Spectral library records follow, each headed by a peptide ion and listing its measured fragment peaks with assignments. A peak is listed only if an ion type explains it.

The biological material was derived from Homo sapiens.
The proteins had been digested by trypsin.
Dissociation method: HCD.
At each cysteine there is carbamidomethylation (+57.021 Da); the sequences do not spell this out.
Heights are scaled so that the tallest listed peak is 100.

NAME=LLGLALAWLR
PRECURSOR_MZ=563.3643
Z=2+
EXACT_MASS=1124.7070
Peak m/z	Rel. Int.	label
143.118	3	int LG-CO
157.134	2	int LA-CO
159.092	2	imm(W)
171.113	4	int LG
175.120	7	y1
185.129	3	int LA
199.181	46	a2
227.176	16	b2
242.151	5	int GLA
271.177	2	y2-NH3
284.198	22	b3
288.203	3	y2
355.235	7	int LGLA
440.322	3	a5
457.257	2	y3-NH3
468.320	2	b5
474.284	9	y3
545.322	18	y4
658.406	22	y5
729.443	47	y6
842.527	9	y7
882.521	2	y8-NH3
899.549	100	y8
1012.634	9	y9
How sure: high

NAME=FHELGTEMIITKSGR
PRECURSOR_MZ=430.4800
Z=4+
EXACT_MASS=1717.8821
Peak m/z	Rel. Int.	label
110.073	15	imm(H)
120.082	81	imm(F)
158.094	7	y1-NH3
175.121	15	y1
232.143	9	y2
257.142	6	a2
274.664	10	y5²⁺
285.137	54	b2
302.148	5	y3-NH3
319.175	72	y3
331.206	22	y6²⁺
387.747	16	y7²⁺
396.168	5	b3-H2O
414.181	36	b3
447.272	46	y4
453.269	11	y8²⁺
508.788	9	y9-H2O²⁺
517.792	6	y9²⁺
527.266	6	b4
530.313	6	y5-H2O
531.298	4	y5-NH3
548.320	100	y5
584.290	8	b5
661.406	59	y6
667.324	5	b6-H2O
774.490	16	y7
796.370	7	b7-H2O
927.413	13	b8-H2O
How sure: high

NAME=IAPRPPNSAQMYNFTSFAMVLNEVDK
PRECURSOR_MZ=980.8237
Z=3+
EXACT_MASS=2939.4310
Peak m/z	Rel. Int.	label
101.072	30	imm(Q)
104.054	25	imm(M)
120.082	100	imm(F)
129.103	52	y1-H2O
130.087	26	y1-NH3
136.076	94	imm(Y)
147.113	42	y1
157.134	49	a2
185.129	54	b2
219.114	12	int FA
228.136	14	int LN
262.142	12	y2
278.115	23	int YN
361.209	23	y3
438.285	29	b4
490.252	11	y4
516.785	23	b10²⁺
517.286	24	b10²⁺ isotope
582.304	33	b11²⁺
604.294	35	y5
663.832	11	b12²⁺
717.385	48	y6
720.857	30	b13²⁺
794.391	37	b14²⁺
799.407	25	y7-NH3
816.454	58	y7
836.406	24	b15-NH3²⁺
904.497	13	b9
947.489	50	y8
997.493	13	b18²⁺
1018.527	81	y9
1032.558	33	b10
1163.594	41	b11
1165.592	60	y10
1252.631	63	y11
1353.672	63	y12
1587.769	12	b14
1614.777	30	y14
How sure: high

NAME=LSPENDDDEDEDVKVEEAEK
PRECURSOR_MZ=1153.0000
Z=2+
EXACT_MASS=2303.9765
Peak m/z	Rel. Int.	label
129.103	63	y1-H2O
130.087	24	y1-NH3
147.113	46	y1
157.098	5	int SP-CO
167.082	18	int SP-H2O
173.093	4	int EA-CO
173.129	4	a2
185.093	5	int SP
199.108	50	int PE-CO
201.088	14	int EA
201.124	7	b2
227.068	5	int DE-H2O
227.103	87	int PE
229.120	10	int VE
230.078	13	int ND
231.062	4	int DD
241.083	6	int EE-H2O
245.077	13	int DE
258.145	43	y2-H2O
259.092	6	int EE
276.157	38	y2
296.124	6	int SPE-H2O
312.120	11	int EEA-H2O
314.135	12	int SPE
330.131	11	int EEA
341.111	5	int END-H2O
341.147	55	int PEN
347.194	75	y3
358.161	6	int VEE
359.120	4	int END
360.104	11	int DDE
429.199	5	int VEEA
456.175	100	int PEND
458.226	25	y4-H2O
459.172	6	int DEDV
460.131	6	int NDDD
476.236	64	y4
571.202	70	int PENDD
587.268	22	y5-H2O
605.279	94	y5
686.228	44	int PENDDD
686.339	24	y6-H2O
704.348	93	y6
832.444	71	y7
913.510	6	y8-H2O
931.515	84	y8
939.899	7	y16²⁺
1043.932	6	y18-H2O²⁺
1044.435	16	y18-NH3²⁺
1046.542	27	y9
1052.945	62	y18²⁺
1157.579	5	y10-H2O
1175.593	31	y10
1290.612	25	y11
1419.655	18	y12
1534.674	29	y13
1649.711	19	y14
1682.706	5	b15-H2O
1700.712	5	b15
How sure: high